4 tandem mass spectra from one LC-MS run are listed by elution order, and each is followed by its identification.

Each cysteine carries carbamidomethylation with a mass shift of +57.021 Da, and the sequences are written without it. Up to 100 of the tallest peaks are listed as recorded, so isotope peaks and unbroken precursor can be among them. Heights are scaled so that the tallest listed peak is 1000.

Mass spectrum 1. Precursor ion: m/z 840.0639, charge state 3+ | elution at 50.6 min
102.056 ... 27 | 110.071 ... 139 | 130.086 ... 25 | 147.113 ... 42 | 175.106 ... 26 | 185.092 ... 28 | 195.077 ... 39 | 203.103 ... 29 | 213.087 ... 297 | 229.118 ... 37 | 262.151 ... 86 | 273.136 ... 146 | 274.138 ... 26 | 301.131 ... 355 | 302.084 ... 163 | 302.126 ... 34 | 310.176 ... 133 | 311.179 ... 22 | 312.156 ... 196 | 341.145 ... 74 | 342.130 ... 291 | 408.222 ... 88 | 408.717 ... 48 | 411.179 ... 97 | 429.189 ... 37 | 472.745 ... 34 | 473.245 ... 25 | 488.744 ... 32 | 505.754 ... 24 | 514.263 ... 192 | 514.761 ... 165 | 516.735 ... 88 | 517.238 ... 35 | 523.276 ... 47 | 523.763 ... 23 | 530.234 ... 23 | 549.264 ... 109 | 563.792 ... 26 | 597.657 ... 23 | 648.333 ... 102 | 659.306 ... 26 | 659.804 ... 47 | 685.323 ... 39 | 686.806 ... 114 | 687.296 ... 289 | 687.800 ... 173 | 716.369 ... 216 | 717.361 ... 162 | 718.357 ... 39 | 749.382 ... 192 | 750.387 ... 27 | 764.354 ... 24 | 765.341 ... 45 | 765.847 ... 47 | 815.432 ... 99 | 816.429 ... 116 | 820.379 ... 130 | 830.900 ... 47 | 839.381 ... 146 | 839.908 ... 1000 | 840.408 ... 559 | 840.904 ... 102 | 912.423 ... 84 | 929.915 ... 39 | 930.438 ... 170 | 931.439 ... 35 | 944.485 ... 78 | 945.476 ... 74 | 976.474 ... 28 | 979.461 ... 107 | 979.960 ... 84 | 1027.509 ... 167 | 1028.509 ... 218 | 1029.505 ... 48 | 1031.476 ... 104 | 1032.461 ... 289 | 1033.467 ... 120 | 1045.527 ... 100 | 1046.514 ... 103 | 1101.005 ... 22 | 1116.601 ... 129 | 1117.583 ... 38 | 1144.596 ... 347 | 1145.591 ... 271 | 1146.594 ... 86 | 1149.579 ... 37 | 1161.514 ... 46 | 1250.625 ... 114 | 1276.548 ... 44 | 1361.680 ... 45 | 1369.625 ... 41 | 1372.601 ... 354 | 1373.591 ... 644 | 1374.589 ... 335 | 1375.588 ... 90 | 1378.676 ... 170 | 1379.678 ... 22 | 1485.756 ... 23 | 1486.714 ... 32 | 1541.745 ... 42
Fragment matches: E immonium at 102.056; int(PD-CO) at 185.092; int(TT) at 203.103; int(PD) at 213.087; int(VE) at 229.118; y2 at 262.151; int(VPD) at 312.156; int(PDE) at 342.130; b8(2+) at 408.222; b9(2+) at 472.745; b9(2+)+i at 473.245; b10-H2O(2+) at 514.263; b10-H2O(2+)+i at 514.761; y10(2+) at 516.735; y10(2+)+i at 517.238; b10(2+) at 523.276; y5 at 549.264; b11-H2O(2+) at 563.792; y6 at 648.333; y13(2+) at 687.296; y13(2+)+i at 687.800; b7 at 716.369; b8 at 815.432; b8+i at 816.429; y8 at 820.379; b9 at 944.485; b10-H2O at 1027.509; b10-NH3 at 1028.509; b10-NH3+i at 1029.505; y10 at 1032.461; y10+i at 1033.467; b10 at 1045.527; a11 at 1116.601; b11 at 1144.596; b11+i at 1145.591; b11+2i at 1146.594; y11 at 1161.514; y12 at 1276.548; y13 at 1373.591; y13+i at 1374.589; y13+2i at 1375.588
Top hit: RTTNGSVVETVPDEPN[Deamidated]GDVSAESR selected as M+1
Estimated confidence: strong
Neutral mass: 2517.170 Da (M+1 peak) | Stretches of unproven order: R1-V7, P15-N16, G17-D18, S20-E22, S23-R24

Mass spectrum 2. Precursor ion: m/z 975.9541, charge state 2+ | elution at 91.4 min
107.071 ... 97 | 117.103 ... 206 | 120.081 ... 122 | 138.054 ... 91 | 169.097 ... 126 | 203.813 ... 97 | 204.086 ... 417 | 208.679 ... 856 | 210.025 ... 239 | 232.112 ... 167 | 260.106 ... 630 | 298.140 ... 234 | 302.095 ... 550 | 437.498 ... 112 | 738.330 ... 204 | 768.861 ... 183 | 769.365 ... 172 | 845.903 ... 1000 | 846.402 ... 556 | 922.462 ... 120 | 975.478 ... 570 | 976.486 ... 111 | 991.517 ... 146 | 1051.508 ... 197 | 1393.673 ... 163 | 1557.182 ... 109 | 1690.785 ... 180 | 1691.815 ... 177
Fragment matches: F immonium at 120.081; int(PA) at 169.097; a2 at 232.112; b2 at 260.106; int(PAE) at 298.140; y5 at 738.330; y14(2+) at 845.903; y14(2+)+i at 846.402; y7 at 922.462; y8 at 1051.508; y11 at 1393.673; y14 at 1690.785
Top hit: VCPAEENVEAICHFFK selected as M+1
Estimated confidence: strong
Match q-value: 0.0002 | Neutral mass: 1949.894 Da (M+1 peak) | Stretches of unproven order: V1-C2, P3-E5, E6-V8, A10-I11, C12-K16

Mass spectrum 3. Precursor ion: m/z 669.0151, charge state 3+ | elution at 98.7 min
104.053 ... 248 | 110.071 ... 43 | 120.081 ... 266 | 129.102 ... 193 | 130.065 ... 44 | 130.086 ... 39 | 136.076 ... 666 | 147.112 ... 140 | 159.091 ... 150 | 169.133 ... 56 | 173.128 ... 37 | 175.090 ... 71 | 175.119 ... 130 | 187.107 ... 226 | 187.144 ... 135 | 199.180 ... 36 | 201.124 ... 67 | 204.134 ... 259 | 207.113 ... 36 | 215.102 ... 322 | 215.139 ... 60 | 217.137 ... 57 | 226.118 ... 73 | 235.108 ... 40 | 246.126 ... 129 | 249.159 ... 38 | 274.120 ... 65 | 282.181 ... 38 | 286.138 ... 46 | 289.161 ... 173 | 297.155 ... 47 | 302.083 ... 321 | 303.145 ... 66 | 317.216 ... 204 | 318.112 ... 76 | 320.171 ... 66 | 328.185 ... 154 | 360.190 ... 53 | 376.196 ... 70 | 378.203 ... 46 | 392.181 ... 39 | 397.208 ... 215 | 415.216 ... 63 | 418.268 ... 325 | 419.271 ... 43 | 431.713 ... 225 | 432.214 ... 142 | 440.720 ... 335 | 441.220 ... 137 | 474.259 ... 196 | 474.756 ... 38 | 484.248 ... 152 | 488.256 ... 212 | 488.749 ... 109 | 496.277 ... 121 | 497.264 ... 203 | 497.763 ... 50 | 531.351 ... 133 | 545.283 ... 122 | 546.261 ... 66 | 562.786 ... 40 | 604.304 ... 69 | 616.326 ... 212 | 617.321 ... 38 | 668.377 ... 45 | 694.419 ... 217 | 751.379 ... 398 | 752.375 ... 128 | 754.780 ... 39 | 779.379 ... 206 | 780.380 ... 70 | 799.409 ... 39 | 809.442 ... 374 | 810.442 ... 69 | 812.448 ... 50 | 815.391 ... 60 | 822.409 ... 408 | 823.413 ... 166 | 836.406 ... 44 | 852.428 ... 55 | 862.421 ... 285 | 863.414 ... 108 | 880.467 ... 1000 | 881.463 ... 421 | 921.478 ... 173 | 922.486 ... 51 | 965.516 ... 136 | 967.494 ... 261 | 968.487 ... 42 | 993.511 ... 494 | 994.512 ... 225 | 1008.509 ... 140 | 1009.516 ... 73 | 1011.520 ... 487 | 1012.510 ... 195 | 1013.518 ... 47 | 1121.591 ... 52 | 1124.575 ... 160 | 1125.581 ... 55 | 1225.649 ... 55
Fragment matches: M immonium at 104.053; y1-H2O at 129.102; y1-NH3 at 130.086; Y immonium at 136.076; y1 at 147.112; y2-NH3 at 187.107; int(TL-CO) at 187.144; y4-NH3(2+) at 201.124; y2 at 204.134; int(AY-CO) at 207.113; int(TL) at 215.139; int(PQ) at 226.118; int(AY) at 235.108; int(PQA) at 297.155; b2-NH3 at 303.145; y3 at 317.216; int(MAD) at 318.112; b2 at 320.171; int(YTL-H2O) at 360.190; int(YTL) at 378.203; int(DYL) at 392.181; y4 at 418.268; y4+i at 419.271; b7-H2O(2+) at 431.713; b7-H2O(2+)+i at 432.214; b7(2+) at 440.720; b7(2+)+i at 441.220; b8-H2O(2+) at 488.256; b8-NH3(2+) at 488.749; b8(2+) at 497.264; b8(2+)+i at 497.763; y5 at 531.351; b4 at 545.283; b9(2+) at 562.786; b5 at 616.326; y6 at 694.419; b6 at 779.379; b6+i at 780.380; y7 at 809.442; y7+i at 810.442; b7-H2O at 862.421; y8 at 880.467; y8+i at 881.463; a8 at 965.516; b8 at 993.511; b8+i at 994.512; y9 at 1011.520; b9 at 1124.575; b9+i at 1125.581; y11 at 1225.649
Top hit: YRPQAYTLMADYLTLGK selected as M+1
Estimated confidence: very strong
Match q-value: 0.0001 | Neutral mass: 2004.023 Da (M+1 peak) | Stretches of unproven order: Y1-R2, P3-Q4

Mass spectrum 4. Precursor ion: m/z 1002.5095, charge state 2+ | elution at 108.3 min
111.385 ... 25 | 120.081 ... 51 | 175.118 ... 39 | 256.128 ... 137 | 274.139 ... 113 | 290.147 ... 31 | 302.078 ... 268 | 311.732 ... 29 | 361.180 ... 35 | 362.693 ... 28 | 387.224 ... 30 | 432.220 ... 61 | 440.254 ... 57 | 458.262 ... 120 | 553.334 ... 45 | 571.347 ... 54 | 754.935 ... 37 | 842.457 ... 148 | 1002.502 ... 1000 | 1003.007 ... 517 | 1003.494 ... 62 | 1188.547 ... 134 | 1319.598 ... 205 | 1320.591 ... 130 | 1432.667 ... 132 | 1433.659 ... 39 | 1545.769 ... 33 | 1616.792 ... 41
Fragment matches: y1 at 175.118; b3-H2O at 256.128; b3 at 274.139; y2 at 290.147; y3 at 361.180; b4 at 387.224; y4 at 432.220; b5-H2O at 440.254; b5 at 458.262; b6-H2O at 553.334; b6 at 571.347; y11 at 1188.547; y12 at 1319.598; y12+i at 1320.591; y13 at 1432.667; y13+i at 1433.659; y14 at 1545.769; y15 at 1616.792
Top hit: TTAIAILMNDEGEIVAADR selected as M+1
Estimated confidence: very strong
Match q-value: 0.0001 | Neutral mass: 2003.004 Da (M+1 peak) | Stretches of unproven order: T1-A3, N9-V15

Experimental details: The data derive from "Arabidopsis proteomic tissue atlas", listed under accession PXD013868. The sample derives from Arabidopsis thaliana. The sample: strain: Columbia-0; genotype: wild type. The peptides come from proteins digested with trypsin. For these measurements the instrument was Q Exactive HF and fragmentation was done by HCD.